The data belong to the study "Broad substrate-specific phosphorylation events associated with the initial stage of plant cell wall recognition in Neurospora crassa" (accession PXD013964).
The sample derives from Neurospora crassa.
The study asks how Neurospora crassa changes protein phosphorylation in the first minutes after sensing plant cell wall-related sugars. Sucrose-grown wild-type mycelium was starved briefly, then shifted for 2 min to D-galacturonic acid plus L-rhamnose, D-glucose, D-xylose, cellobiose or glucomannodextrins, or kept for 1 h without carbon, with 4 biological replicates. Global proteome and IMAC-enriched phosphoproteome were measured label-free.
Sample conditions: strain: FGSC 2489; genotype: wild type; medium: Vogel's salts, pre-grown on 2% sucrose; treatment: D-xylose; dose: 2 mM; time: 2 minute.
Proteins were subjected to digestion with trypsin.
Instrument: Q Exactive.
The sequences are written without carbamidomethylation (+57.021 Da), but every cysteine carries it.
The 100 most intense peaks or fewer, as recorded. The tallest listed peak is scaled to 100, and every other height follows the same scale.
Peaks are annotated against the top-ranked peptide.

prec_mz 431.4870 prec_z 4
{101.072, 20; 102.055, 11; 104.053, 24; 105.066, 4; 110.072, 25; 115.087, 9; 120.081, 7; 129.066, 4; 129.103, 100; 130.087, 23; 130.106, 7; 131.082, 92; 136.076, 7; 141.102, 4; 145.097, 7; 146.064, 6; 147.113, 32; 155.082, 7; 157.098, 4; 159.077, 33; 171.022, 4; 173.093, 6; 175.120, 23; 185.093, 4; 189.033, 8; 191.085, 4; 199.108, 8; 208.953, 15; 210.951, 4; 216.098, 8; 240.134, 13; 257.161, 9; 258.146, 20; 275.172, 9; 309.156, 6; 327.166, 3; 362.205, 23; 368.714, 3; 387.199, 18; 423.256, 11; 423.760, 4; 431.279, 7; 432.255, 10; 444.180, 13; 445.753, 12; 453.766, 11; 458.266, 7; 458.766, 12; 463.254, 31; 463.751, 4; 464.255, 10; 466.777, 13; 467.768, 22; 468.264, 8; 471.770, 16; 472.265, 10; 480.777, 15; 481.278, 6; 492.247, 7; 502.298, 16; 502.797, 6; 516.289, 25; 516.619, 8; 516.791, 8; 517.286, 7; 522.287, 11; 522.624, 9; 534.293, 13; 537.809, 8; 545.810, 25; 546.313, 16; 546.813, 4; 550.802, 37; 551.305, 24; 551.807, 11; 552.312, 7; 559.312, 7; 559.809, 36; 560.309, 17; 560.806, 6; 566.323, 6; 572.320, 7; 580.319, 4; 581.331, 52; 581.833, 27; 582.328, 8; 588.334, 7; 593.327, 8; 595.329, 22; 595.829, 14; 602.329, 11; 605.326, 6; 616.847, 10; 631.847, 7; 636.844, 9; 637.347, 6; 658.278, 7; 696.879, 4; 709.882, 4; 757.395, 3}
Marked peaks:
m/z 147.113: y1 +K
m/z 275.172: y2 +Q
m/z 362.205: y3 +S
m/z 463.254: y4 +T
m/z 534.293: y5 +A
m/z 605.326: y6 +A
m/z 572.320: y11²⁺
m/z 522.287: y15³⁺
m/z 159.077: b2 +SA
m/z 327.166: b4 +PA
m/z 580.319: b6 +RP
m/z 368.714: b7²⁺ +R
m/z 467.768: b9²⁺ +PT
m/z 516.289: b10²⁺ +P
m/z 559.809: b11²⁺ +S
m/z 595.329: b12²⁺ +A
m/z 129.103: y1-H2O
m/z 130.087: y1-NH3
m/z 257.161: y2-H2O
m/z 258.146: y2-NH3
m/z 173.093: y3-NH3²⁺
m/z 309.156: b4-H2O
m/z 458.766: b9-H2O²⁺
m/z 550.802: b11-H2O²⁺
m/z 131.082: a2
m/z 157.098: PS-CO internal
m/z 185.093: PS internal
m/z 199.108: PT internal
m/z 216.098: SQ internal
m/z 240.134: APA internal
m/z 101.072: imm Q
m/z 130.106: y1-H2O M+1
m/z 464.255: y4 M+1
m/z 516.791: b10²⁺ M+1
m/z 522.624: y15³⁺ M+1
m/z 551.305: b11-H2O²⁺ M+1
m/z 551.807: b11-H2O²⁺ M+2
m/z 552.312: b11-H2O²⁺ M+3
m/z 560.309: b11²⁺ M+1
m/z 560.806: b11²⁺ M+2
m/z 595.829: b12²⁺ M+1
Interpretation: SAPARPRPTPSAATSQK
Conf.: 0.99
Theoretical neutral mass: 1721.9173 Da
Precursor error: +0.9 ppm
Intensity explained: 55%
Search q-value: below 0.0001
Taxon: Neurospora crassa
Order taken from the database: S1-A2, P3-A4, R5-P6, P8-T9